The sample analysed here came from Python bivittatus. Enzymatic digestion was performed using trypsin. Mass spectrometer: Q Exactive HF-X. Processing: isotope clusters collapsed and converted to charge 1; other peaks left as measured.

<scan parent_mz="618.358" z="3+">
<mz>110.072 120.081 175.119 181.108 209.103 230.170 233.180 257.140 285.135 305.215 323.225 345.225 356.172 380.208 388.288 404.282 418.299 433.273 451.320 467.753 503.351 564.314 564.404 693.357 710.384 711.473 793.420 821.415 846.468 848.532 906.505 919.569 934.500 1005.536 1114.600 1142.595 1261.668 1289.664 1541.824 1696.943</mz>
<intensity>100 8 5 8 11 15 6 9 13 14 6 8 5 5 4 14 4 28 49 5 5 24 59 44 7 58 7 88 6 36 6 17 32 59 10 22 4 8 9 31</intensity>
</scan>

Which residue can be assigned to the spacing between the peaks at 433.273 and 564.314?
The interval measures 131.041 and matches methionine (M), residue mass 131.040.

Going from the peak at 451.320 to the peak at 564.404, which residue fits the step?
The spacing comes out at 113.084. That corresponds to leucine or isoleucine (L/I), residue mass 113.084.

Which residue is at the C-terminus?
K, lysine.

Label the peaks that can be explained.
451.320 [y1]; 564.404 [y2]; 711.473 [y3]; 848.532 [y4]; 919.569 [y5]; 433.273 [b1]; 564.314 [b2]; 693.357 [b3]; 821.415 [b4]; 934.500 [b5]; 1005.536 [b6]; 1142.595 [b7]; 1289.664 [b8]; 793.420 [a4]; 906.505 [a5]; 1114.600 [a7]; 1261.668 [a8]; 181.108 [internal-AH-CO]; 209.103 [internal-AH]; 257.140 [internal-HF-CO]; 285.135 [internal-HF]; 356.172 [internal-AHF]; 110.072 [imm. H]; 120.081 [imm. F]; 305.215 [whole tag]

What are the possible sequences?
[TMTpro]-QMEQIAHFLK[TMTpro]
Conf.: 0.99

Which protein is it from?
Transgelin (TAGLN, A0A9F2KU61), residues 131 to 140.